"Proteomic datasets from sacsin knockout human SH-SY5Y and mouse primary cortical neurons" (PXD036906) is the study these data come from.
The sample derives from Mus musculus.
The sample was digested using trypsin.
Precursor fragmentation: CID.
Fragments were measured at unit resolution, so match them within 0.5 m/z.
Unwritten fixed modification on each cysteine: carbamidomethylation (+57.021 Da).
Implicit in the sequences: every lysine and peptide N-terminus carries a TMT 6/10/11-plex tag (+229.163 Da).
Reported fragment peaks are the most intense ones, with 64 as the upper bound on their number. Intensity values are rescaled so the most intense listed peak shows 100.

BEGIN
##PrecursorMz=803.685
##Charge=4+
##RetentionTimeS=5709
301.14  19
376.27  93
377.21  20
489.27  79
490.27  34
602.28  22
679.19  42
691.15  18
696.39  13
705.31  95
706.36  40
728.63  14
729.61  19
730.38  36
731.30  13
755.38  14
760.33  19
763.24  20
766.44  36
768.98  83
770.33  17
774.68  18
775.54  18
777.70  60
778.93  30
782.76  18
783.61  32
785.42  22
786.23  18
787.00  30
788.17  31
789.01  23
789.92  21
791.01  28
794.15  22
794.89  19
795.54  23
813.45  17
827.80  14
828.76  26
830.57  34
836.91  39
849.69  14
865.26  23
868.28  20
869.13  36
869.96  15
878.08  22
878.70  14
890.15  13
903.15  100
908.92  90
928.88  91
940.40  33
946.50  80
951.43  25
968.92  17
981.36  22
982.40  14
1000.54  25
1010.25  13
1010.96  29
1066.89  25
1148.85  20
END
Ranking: {"APPPLPPVYSM(ox)ETETPTAEDIQLLK": "very likely, 90%"}
Mods: oxidation on M11; Share of listed intensity explained: 37%; Protein match: Serine/threonine-protein phosphatase 2A 56 kDa regulatory subunit (Ppp2r5d, Q7TNL5); Protein's organism: Mus musculus; Stretches of unproven order: P2-L5, P6-M11, E12-T13, P16-I21
Fragment ions: 301.14: b1, 376.27: y1, 377.21: y1 13C, 489.27: y2, 490.27: y2 13C, 602.28: y3, 705.31: b5, 706.36: b5 13C, 729.61: y11^2, 730.38: y4, 731.30: y4 13C, 794.15: y12^2, 813.45: b13^2, 869.13: b14-H2O^2, 878.08: b14^2, 908.92: y14^2, 928.88: b15^2